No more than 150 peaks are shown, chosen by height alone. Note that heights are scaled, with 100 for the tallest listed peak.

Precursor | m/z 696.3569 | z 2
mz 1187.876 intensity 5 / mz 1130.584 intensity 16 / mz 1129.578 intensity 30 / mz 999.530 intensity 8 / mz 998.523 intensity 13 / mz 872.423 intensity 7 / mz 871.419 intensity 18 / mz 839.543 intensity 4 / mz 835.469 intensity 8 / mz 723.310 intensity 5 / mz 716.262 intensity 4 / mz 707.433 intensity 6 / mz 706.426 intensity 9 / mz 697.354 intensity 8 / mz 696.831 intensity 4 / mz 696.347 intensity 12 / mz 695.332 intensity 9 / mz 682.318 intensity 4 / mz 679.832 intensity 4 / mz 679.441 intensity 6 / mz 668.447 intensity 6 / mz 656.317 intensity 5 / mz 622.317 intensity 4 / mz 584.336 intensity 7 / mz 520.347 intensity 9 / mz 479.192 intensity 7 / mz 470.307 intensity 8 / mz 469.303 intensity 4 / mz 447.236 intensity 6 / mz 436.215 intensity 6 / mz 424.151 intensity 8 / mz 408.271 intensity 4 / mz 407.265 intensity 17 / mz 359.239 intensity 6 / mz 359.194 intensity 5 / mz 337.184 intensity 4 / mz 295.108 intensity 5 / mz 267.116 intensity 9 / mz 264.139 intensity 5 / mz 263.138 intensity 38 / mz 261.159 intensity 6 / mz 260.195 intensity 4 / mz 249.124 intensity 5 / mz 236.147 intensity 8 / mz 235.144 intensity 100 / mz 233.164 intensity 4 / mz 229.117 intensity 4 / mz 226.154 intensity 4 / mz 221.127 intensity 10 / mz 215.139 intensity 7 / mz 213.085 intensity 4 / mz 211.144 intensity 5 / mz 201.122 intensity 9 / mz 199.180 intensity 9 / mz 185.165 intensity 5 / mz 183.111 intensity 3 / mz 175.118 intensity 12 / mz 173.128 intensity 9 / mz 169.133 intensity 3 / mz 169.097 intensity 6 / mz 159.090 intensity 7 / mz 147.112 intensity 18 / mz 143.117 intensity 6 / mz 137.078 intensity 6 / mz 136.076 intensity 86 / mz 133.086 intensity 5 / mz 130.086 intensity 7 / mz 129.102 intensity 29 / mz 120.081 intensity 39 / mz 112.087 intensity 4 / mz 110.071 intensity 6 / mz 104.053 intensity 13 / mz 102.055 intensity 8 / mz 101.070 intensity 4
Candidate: YVMYEWLFLK
Conf.: very high, 99%
Mods: none
Molecular formula: C71H98N12O15S
Theoretical neutral mass: 1390.6995 Da
Precursor mass error: -0.2 ppm
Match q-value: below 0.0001
From protein: YkoN (BATR1942_04400, A0ABN3Z743)
Position in protein: 84-93
Species: Bacillus atrophaeus
Order taken from the database: Y1-V2
Fragment assignments:
147.112: y(1)
260.195: y(2)
407.265: y(3)
520.347: y(4)
706.426: y(5)
835.469: y(6)
998.523: y(7)
1129.578: y(8)
263.138: b(2)
129.102: y(1)-H2O
130.086: y(1)-NH3
235.144: a(2)
233.164: internal-LF-CO
261.159: internal-LF
267.116: internal-MY-CO
295.108: internal-MY
424.151: internal-MYE
447.236: internal-WLF
479.192: internal-YEW
102.055: imm E
104.053: imm M
120.081: imm F
136.076: imm Y
159.090: imm W
137.078: imm Y iso1
236.147: a(2) iso1
264.139: b(2) iso1
408.271: y(3) iso1
707.433: y(5) iso1
999.530: y(7) iso1
1130.584: y(8) iso1

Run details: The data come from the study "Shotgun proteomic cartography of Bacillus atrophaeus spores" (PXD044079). Origin (species): Bacillus atrophaeus ATCC 9372. Conditions of this sample: strain: ATCC 9372; material: spores; extract: SDS-PAGE single band, trypsin digest. Digested with trypsin. For these measurements the instrument was Q Exactive HF.